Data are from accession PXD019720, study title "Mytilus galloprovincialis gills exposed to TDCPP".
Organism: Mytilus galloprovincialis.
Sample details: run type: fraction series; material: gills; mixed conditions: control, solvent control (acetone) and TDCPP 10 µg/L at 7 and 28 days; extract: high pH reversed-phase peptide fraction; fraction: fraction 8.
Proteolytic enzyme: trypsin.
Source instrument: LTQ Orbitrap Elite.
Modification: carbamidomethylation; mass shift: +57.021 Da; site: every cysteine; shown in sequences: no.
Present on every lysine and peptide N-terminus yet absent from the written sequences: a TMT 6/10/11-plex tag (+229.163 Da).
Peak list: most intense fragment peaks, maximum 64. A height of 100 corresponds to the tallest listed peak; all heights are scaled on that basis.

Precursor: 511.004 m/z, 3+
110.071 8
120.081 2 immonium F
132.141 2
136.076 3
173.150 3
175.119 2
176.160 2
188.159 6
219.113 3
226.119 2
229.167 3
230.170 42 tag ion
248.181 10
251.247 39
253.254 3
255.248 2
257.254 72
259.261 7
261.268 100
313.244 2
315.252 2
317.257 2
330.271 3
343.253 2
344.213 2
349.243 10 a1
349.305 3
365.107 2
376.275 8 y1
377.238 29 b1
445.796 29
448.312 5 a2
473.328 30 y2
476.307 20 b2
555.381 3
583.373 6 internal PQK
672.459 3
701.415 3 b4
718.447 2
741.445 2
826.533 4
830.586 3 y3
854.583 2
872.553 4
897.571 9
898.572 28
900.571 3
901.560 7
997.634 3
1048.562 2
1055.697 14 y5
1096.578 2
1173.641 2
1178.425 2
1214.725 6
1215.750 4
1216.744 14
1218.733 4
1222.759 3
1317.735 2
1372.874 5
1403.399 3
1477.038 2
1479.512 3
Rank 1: FVPQKPK
Est. probability: 0.98
Next best: none in contention
Formula: C65[13C]12H126N13[15N]3O15
Calculated monoisotopic mass: 1529.9902 Da
Matched intensity: 28%
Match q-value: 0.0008
Source protein: Uncharacterized protein (MGAL_10B084488, A0A8B6G2Q0)
Location: 46-52